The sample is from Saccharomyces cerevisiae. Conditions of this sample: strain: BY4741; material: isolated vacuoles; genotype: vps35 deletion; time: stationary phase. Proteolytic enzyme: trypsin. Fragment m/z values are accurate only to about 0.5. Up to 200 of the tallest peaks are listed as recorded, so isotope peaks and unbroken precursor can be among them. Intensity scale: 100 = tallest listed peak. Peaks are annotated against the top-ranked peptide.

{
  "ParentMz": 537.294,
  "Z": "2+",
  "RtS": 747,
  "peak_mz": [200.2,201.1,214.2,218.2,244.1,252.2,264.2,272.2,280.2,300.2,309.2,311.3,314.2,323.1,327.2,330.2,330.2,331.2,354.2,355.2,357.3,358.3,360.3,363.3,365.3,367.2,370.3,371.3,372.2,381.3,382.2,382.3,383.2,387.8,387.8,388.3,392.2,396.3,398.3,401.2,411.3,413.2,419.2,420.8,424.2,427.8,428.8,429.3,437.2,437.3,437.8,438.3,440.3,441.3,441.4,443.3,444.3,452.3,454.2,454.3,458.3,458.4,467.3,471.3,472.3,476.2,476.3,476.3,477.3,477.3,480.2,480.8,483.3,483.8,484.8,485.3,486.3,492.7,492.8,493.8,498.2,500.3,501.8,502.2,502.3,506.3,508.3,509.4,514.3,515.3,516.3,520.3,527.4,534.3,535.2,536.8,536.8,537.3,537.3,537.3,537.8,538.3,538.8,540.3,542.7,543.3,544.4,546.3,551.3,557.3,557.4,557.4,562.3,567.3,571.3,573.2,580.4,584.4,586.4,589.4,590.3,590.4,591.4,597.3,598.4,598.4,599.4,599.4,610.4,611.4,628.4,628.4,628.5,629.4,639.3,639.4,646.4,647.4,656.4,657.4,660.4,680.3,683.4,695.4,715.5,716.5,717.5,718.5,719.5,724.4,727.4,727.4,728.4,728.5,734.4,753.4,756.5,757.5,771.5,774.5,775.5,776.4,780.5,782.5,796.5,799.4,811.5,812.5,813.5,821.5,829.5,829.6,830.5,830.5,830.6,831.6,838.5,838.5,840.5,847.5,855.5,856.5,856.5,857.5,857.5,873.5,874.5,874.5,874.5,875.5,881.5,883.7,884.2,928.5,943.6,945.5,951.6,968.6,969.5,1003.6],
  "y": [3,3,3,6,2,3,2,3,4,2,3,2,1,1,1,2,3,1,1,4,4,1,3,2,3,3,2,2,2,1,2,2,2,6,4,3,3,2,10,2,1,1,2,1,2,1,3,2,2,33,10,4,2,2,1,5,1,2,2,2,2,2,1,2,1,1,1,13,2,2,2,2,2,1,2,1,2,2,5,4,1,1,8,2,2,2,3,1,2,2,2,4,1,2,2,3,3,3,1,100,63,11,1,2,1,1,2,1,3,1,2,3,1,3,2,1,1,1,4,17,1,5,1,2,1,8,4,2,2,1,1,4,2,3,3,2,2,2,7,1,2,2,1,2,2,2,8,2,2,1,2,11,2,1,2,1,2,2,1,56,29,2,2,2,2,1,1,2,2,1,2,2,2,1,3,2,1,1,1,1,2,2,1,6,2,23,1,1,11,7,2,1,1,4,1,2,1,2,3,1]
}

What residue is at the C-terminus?
It is lysine (K).

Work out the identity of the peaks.
774.5 y7, 437.3 y8 2+, 775.5 y7 13C, 873.5 y8, 589.4 y5, 476.3 y4, 727.4 b7, 598.4 b6, 501.8 y9 2+, 717.5 y6, 387.8 y7 2+, 218.2 y2, 492.8 y9-H2O 2+, 599.4 b6 13C, 357.3 b4, 272.2 a3, 300.2 b3, 728.4 b7 13C, 477.3 y4 13C, 718.5 y6 13C, 590.3 y5 13C, 485.3 b5, 838.5 b8-H2O, 467.3 b5-H2O, 580.4 b6-H2O, 358.3 b4 13C, 874.5 y8 13C

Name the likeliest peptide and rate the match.
AEVGKIEEAK
Reliability: almost certain
Alternatives: none found

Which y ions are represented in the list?
y2, y4, y5, y6, y7, y8 and y9.

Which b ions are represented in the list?
b3, b4, b5, b6 and b7.

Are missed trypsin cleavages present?
missed=1; after K5.